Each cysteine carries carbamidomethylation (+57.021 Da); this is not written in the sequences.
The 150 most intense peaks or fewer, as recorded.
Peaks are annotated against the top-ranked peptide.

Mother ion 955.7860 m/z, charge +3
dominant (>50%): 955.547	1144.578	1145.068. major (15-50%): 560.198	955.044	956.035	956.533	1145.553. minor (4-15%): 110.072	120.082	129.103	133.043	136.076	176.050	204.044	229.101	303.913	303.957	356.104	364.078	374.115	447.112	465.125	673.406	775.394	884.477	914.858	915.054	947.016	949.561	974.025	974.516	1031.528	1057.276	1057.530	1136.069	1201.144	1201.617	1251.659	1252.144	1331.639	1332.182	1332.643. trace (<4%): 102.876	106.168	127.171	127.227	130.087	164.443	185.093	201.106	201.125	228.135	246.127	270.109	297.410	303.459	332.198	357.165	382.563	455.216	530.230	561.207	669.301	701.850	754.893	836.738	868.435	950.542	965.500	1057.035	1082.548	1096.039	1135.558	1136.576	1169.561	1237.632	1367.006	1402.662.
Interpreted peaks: 133.043 [immonium C(cam)], 136.076 [immonium Y], 176.050 [a1], 201.125 [internal LS], 204.044 [b1], 228.135 [internal LN], 364.078 [b2], 447.112 [b3-H2O], 455.216 [internal LPED], 465.125 [b3], 560.198 [b4-H2O], 673.406 [y6], 775.394 [y13++], 949.561 [y8], 965.500 [y16-NH3++], 974.025 [y16++], 1031.528 [y17++], 1096.039 [y18++], 1135.558 [y19-H2O++], 1136.069 [y19-H2O++ isotope], 1136.576 [y19-H2O++ 2nd isotope], 1144.578 [y19++], 1201.144 [y20++], 1251.659 [y21++], 1331.639 [y22++]
Call: (carb)-CCTLPEDQRLPCVEDYLSAILNR - 40% or none of these - 60%

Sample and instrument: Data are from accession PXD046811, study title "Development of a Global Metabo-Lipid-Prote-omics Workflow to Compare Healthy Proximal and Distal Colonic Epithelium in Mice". Source organism: Mus musculus. Sample details: genotype: wild type; health: healthy. The protein sample was treated with trypsin for digestion. Acquisition details: instrument Q Exactive HF-X, fragmentation HCD.